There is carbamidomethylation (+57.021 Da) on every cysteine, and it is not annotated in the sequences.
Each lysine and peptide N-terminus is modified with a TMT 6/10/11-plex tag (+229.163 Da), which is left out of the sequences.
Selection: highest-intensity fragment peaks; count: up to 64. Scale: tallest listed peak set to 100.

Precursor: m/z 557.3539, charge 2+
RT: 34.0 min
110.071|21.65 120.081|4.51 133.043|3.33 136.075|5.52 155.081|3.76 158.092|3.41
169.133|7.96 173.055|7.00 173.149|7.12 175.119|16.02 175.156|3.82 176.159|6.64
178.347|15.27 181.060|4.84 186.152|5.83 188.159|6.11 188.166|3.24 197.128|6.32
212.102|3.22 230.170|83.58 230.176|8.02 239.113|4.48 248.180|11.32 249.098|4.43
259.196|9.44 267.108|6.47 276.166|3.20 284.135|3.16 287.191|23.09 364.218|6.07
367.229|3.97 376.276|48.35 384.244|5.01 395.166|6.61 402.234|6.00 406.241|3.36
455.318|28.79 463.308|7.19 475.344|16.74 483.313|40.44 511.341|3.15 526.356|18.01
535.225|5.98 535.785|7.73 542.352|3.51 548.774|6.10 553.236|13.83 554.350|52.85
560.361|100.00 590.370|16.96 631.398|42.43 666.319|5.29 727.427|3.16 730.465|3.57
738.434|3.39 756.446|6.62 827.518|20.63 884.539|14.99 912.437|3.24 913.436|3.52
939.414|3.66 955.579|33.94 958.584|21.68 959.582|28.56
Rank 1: GPVAPSK, very high, 99%
Precursor error: -2.4 ppm
Matched intensity: 57%
Backbone bonds with an ion: 6 of 6
From protein: Transcription factor MafK (MAFK, O60675)
Residues: 124-130
Neutral mass: 1112.693 Da
Assigned peaks: y(1) 376.276, y(2) 463.308, y(3) 560.361, y(4) 631.398, y(5) 730.465, y(6) 827.518, b(1) 287.191, b(2) 384.244, b(3) 483.313, b(4) 554.350, b(6) 738.434, y(3)-H2O 542.352, a(1) 259.196, a(3) 455.318, a(4) 526.356, int PV-CO 169.133, int PV 197.128, intact tag 230.170

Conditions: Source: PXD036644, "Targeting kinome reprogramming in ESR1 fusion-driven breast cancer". The study's record names Homo sapiens and Mus musculus. Sample conditions: material: patient-derived xenograft tumor; clinical group: ER-positive breast cancer; fraction: 05. Proteins were subjected to digestion with trypsin. MS2 spectra: HCD, acquired on LTQ Orbitrap.